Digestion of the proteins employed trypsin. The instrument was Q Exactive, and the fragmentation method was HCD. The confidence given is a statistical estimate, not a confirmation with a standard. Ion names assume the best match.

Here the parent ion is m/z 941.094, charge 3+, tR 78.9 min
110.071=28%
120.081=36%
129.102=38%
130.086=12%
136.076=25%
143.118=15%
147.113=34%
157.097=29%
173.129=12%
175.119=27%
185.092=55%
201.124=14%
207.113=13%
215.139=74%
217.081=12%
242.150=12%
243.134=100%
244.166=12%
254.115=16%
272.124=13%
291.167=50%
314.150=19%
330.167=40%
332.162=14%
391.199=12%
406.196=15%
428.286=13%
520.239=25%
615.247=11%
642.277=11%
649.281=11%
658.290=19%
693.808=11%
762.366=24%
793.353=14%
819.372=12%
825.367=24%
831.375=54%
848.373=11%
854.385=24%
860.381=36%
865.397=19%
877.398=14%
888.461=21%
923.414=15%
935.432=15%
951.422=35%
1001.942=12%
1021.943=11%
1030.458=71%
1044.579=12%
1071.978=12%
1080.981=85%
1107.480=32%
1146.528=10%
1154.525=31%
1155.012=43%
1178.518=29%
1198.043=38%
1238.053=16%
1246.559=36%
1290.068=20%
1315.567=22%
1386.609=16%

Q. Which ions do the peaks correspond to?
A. 147.113 y1; 291.167 y3; 406.196 y4; 520.239 y5; 649.281 y6; 877.398 y8; 1107.480 y10; 1178.518 y11; 1315.567 y12; 658.290 y12^2; 1386.609 y13; 693.808 y13^2; 865.397 y16^2; 951.422 y18^2; 1001.942 y19^2; 1080.981 y21^2; 1154.525 y22^2; 1198.043 y23^2; 1246.559 y24^2; 831.375 y24^3; 1290.068 y25^2; 860.381 y25^3; 243.134 b2; 330.167 b3; 762.366 b7; 1030.458 b20^2; 129.102 y1-18; 130.086 y1-17; 1021.943 y20-17^2; 1071.978 y21-18^2; 1238.053 y24-17^2; 215.139 a2; 157.097 int SP-28; 185.092 int SP; 217.081 int ES; 254.115 int SPS-18; 272.124 int SPS; 314.150 int PSF-18; 332.162 int PSF; 110.071 immonium H; 120.081 immonium F

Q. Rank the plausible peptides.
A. LESPSFTGTGDTEIAHATEDLENN[Deamidated]GSK
Confidence: confident, 98%